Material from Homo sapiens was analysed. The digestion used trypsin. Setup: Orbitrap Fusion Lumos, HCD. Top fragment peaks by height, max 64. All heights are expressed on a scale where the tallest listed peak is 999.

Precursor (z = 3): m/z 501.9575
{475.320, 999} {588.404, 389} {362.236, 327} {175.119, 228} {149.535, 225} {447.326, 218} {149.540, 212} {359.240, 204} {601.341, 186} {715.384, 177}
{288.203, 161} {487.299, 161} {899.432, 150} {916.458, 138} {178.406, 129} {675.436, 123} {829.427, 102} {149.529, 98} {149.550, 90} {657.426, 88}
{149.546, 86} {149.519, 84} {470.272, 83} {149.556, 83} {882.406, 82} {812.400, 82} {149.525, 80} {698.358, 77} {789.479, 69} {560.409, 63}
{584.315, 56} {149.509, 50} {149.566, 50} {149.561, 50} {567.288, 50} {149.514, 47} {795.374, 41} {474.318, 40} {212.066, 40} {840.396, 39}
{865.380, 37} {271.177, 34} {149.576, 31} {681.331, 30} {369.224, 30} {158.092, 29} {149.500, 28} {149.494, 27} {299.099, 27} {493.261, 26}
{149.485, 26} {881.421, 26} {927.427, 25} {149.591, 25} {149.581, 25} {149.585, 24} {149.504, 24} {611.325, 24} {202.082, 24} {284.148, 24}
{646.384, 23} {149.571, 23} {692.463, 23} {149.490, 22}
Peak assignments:
- y1-NH3, 158.09
- y1, 175.12
- internal-SN, 202.08
- y2-NH3, 271.18
- y2, 288.20
- y3, 359.24
- b1, 362.24
- a2, 447.33
- y4-NH3, 470.27
- b2, 475.32
- y4, 487.30
- a3, 560.41
- y5-NH3, 584.32
- b3, 588.40
- y5, 601.34
- b4-H2O, 657.43
- b4, 675.44
- y6-NH3, 698.36
- y6, 715.38
- b5, 789.48
- y7-NH3, 812.40
- y7, 829.43
- y8-NH3, 899.43
- y8, 916.46
Best candidate: (tmtpro)-GLLSNNNQALR [99%]
Calculated mass: 1502.8490 Da; Error: +1.1 ppm; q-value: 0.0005; From protein: Ras GTPase-activating protein-binding protein 1 (G3BP1, Q13283); Protein's organism: Homo sapiens; Measured neutral mass: 1502.851 Da; Specificity: one end was not made by the enzyme; Residues the ladder does not order: none